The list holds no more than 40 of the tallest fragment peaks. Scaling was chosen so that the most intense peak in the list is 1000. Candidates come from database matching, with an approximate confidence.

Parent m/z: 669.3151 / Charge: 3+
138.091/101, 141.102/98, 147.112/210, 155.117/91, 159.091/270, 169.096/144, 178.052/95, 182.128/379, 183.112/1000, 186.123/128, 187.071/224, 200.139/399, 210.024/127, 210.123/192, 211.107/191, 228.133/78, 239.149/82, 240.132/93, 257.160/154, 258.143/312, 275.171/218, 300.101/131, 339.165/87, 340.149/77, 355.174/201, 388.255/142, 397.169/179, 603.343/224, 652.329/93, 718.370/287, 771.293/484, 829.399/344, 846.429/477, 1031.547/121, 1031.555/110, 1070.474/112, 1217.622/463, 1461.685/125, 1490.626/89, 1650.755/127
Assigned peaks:
m/z 147.11: y1 +K
m/z 275.17: y2 +Q
m/z 138.09: y2++
m/z 388.26: y3 +L
m/z 603.34: y5 +SQ
m/z 718.37: y6 +D
m/z 846.43: y7 +Q
m/z 1031.55: y8 +K[+57.0215]
m/z 1217.62: y9 +W
m/z 1461.69: y11 +ED
m/z 228.13: b2 +QV
m/z 1490.63: b12
m/z 257.16: y2-H2O
m/z 258.14: y2-NH3
m/z 829.40: y7-NH3
m/z 210.12: b2-H2O
m/z 211.11: b2-NH3
m/z 339.17: b3-H2O
m/z 340.15: b3-NH3
m/z 397.17: b4-NH3
m/z 771.29: b7-H2O
m/z 200.14: a2
m/z 187.07: internal-EG
m/z 159.09: Imm-W
Interpretation: QVEGMEDWK[+57.0215]QDSQLQK, strong
Modified residues: carbamidomethylation on K9
Elemental formula: C84H132N24O31S
Error: +1.2 ppm
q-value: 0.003
Observed mass: 2004.923 Da
Order taken from the database: Q1-V2, E3-M5, E6-D7

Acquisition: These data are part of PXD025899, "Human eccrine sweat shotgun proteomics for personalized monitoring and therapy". Origin (species): Homo sapiens. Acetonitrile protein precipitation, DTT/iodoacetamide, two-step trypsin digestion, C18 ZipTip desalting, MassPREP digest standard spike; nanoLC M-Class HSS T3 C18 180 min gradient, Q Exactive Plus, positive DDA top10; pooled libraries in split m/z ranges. The sample: material: eccrine sweat; clinical group: healthy. The peptides result from digestion with trypsin. Source instrument: Q Exactive Plus. These are deconvoluted peaks, so an ion of higher charge, the precursor included, can appear at its 1+ m/z.